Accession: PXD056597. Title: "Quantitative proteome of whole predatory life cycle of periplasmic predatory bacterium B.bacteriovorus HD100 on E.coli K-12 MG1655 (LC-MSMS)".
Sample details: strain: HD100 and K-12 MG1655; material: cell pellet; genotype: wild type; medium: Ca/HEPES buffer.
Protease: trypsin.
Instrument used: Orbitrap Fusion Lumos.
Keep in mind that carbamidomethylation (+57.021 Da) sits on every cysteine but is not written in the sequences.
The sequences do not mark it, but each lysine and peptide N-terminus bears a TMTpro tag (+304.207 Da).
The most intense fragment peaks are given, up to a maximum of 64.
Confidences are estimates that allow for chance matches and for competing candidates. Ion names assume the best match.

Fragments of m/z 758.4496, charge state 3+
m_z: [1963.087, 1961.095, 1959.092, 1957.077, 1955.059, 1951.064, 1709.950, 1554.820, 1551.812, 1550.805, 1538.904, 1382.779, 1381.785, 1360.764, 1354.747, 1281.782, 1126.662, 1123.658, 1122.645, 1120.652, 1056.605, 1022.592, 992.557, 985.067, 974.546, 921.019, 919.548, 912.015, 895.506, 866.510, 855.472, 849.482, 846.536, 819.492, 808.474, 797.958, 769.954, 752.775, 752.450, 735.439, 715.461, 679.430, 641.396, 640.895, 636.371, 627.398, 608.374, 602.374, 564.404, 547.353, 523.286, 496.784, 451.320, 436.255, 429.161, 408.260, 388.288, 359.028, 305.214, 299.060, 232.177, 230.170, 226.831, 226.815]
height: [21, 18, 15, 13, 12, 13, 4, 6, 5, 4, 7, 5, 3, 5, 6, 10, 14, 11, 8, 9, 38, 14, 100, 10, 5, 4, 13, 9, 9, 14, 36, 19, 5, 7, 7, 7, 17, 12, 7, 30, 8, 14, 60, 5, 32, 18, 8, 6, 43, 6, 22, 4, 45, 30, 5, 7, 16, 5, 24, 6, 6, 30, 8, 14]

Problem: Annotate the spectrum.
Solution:
* 451.32 = y1
* 564.40 = y2
* 679.43 = y3
* 808.47 = y4
* 895.51 = y5
* 992.56 = y6
* 496.78 = y6(2+)
* 1538.90 = y8
* 769.95 = y8(2+)
* 819.49 = y9(2+)
* 919.55 = y11(2+)
* 436.26 = b1
* 523.29 = b2
* 636.37 = b3
* 735.44 = b4
* 849.48 = b5
* 1281.78 = b6
* 641.40 = b6(2+)
* 797.96 = b9(2+)
* 1709.95 = b10
* 855.47 = b10(2+)
* 912.02 = b11(2+)
* 974.55 = y6-H2O
* 408.26 = a1
* 608.37 = a3
* 752.45 = p-H2O(3+)
* 752.78 = p-NH3(3+)
* 429.16 = PSED internal
* 547.35 = NK internal
* 305.21 = cleaved tag

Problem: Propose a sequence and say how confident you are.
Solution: MSLVNKPSEDIK, 99%

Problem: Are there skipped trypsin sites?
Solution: No missed cleavages.

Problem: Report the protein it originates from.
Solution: Beta sliding clamp (dnaN, Q6MRS0), residues 177 to 188.